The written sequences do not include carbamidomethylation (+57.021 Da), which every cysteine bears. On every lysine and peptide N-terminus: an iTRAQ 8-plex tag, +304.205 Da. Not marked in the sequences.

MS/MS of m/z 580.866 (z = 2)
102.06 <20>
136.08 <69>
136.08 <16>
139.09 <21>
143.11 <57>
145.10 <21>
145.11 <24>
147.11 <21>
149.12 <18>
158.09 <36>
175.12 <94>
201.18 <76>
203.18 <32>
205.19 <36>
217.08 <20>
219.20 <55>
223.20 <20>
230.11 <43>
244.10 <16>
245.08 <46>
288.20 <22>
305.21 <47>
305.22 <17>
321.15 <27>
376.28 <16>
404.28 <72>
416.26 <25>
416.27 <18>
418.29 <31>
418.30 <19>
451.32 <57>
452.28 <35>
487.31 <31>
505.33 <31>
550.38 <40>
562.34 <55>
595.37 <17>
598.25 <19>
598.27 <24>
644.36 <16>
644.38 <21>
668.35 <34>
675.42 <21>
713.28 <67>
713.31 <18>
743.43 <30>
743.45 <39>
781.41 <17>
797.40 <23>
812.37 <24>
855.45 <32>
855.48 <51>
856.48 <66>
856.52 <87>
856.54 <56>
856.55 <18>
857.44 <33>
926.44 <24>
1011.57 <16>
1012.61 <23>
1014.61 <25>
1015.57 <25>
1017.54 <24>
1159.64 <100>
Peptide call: LVLDQLR (60%)
Observed mass: 1159.717 Da
Labelled peaks: 175.12: y1, 288.20: y2, 416.26: y3, 644.38: y5, 743.45: y6, 418.30: b1, 158.09: y1-17, 856.52: b5-17

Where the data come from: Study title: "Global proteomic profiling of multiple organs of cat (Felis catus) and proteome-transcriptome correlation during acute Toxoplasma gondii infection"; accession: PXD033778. The sample under study is from Felis catus. The digest was prepared with trypsin. Measurements were performed with TripleTOF 5600 as the instrument.